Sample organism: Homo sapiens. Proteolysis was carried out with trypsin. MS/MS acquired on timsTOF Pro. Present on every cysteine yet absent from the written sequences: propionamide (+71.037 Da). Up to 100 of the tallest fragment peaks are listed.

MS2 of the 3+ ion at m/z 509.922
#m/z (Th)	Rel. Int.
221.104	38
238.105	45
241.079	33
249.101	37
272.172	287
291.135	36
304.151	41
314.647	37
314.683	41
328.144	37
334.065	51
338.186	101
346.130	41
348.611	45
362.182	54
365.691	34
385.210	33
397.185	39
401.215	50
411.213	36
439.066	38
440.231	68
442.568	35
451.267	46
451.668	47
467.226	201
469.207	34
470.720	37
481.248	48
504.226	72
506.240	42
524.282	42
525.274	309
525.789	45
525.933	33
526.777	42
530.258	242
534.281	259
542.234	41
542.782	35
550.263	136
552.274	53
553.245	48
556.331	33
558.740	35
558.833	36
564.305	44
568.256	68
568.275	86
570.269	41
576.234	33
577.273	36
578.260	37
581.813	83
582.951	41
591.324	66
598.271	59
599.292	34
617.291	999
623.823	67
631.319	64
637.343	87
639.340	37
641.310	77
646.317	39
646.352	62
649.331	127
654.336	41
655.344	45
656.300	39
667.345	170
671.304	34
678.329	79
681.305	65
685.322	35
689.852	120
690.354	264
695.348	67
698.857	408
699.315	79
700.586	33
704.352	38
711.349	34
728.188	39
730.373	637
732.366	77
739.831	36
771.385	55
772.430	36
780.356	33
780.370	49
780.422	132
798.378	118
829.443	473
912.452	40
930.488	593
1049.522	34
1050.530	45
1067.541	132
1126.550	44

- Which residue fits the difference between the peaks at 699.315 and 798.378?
  Here the gap is 99.063, a match for valine (V) with its residue mass of 99.068.

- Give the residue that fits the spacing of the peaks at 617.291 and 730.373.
  The match is leucine or isoleucine (L/I): gap 113.082, residue mass 113.084.

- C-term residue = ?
  It is arginine (R).

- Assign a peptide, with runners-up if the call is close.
  MSEIHTVLSEEPR 99%

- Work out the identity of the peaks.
  272.17 [y2+], 338.19 [int. HTV], 365.69 [y6++], 401.22 [y3+], 451.27 [int. IHTV], 467.23 [int. SEIH], 525.27 [y9-H2O++], 530.26 [y4+], 534.28 [y9++], 570.27 [a5+], 581.81 [y10-H2O++], 598.27 [b5+], 617.29 [y5+], 655.34 [y11++], 681.31 [b6-H2O+], 689.85 [y12-H2O++], 698.86 [y12++], 699.32 [b6+], 730.37 [y6+], 780.37 [b7-H2O+], 798.38 [b7+], 829.44 [y7+], 930.49 [y8+], 1050.53 [y9-NH3+], 1067.54 [y9+]

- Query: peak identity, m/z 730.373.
  At m/z 730.373: y6+, corresponding to the last 6 residues (LSEEPR), charge 1+.